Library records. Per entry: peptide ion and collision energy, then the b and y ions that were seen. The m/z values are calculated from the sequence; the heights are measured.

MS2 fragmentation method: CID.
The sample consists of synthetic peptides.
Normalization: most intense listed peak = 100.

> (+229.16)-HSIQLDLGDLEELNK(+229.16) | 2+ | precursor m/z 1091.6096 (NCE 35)
m/z 367.229: 11 b1
m/z 376.276: 10 y1
m/z 454.261: 12 b2
m/z 490.319: 13 y2
m/z 567.345: 13 b3
m/z 603.403: 19 y3
m/z 604.827: 4 b9(2+)
m/z 661.369: 1 b10(2+)
m/z 687.869: 2 y10(2+)
m/z 695.404: 33 b4
m/z 732.445: 20 y4
m/z 790.412: 2 b12(2+)
m/z 808.488: 21 b5
m/z 861.488: 13 y5
m/z 923.515: 100 b6
m/z 974.572: 71 y6
m/z 1036.599: 21 b7
m/z 1093.620: 1 b8
m/z 1146.620: 37 y8
m/z 1208.647: 56 b9
m/z 1259.704: 87 y9
m/z 1321.731: 7 b10
m/z 1374.731: 30 y10
m/z 1450.774: 12 b11
m/z 1487.815: 16 y11
m/z 1579.817: 12 b12
m/z 1615.874: 13 y12
m/z 1692.901: 8 b13
m/z 1728.958: 8 y13
m/z 1806.943: 8 b14
m/z 1815.990: 17 y14

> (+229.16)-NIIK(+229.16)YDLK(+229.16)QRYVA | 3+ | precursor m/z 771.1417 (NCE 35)
m/z 344.213: 11 b1
m/z 457.297: 11 b2
m/z 464.323: 8 b4(2+)
m/z 497.306: 3 y6(2+)
m/z 508.288: 3 y4
m/z 545.855: 5 b5(2+)
m/z 553.848: 100 y7(2+)
m/z 570.381: 9 b3
m/z 603.368: 86 b6(2+)
m/z 611.361: 6 y8(2+)
m/z 636.346: 8 y5
m/z 659.910: 3 b7(2+)
m/z 692.893: 17 y9(2+)
m/z 838.539: 5 b8(2+)
m/z 871.522: 14 y10(2+)
m/z 902.569: 5 b9(2+)
m/z 927.639: 18 b4
m/z 984.606: 18 y12(2+)
m/z 993.604: 3 y6
m/z 1062.151: 5 b11(2+)
m/z 1090.703: 5 b5
m/z 1106.688: 40 y7
m/z 1205.729: 49 b6
m/z 1221.715: 3 y8
m/z 1384.779: 6 y9

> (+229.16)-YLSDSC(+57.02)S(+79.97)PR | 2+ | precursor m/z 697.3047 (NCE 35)
m/z 272.172: 100 y2
m/z 393.234: 8 b1
m/z 439.170: 3 y3
m/z 501.192: 2 y8(2+)
m/z 506.318: 11 b2
m/z 593.350: 11 b3
m/z 599.201: 26 y4
m/z 686.233: 31 y5
m/z 708.377: 99 b4
m/z 795.409: 6 b5
m/z 801.260: 2 y6
m/z 888.292: 6 y7
m/z 955.439: 5 b6
m/z 1001.376: 5 y8
m/z 1122.438: 5 b7

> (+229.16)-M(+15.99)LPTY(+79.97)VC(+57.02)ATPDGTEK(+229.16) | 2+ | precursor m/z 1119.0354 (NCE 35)
m/z 376.276: 100 y1
m/z 377.206: 8 b1
m/z 488.761: 2 y7(2+)
m/z 490.290: 8 b2
m/z 505.318: 3 y2
m/z 606.366: 2 y3
m/z 663.387: 65 y4
m/z 688.390: 1 b4
m/z 778.414: 3 y5
m/z 874.394: 6 y13(2+)
m/z 875.467: 26 y6
m/z 930.936: 2 y14(2+)
m/z 931.420: 4 b5
m/z 976.515: 8 y7
m/z 1030.488: 7 b6
m/z 1047.552: 21 y8
m/z 1190.519: 3 b7
m/z 1207.583: 7 y9
m/z 1261.556: 3 b8
m/z 1306.651: 4 y10
m/z 1362.604: 2 b9
m/z 1574.683: 17 b11
m/z 1631.705: 1 b12
m/z 1650.728: 2 y12
m/z 1747.781: 11 y13
m/z 1860.865: 3 y14
m/z 1861.795: 2 b14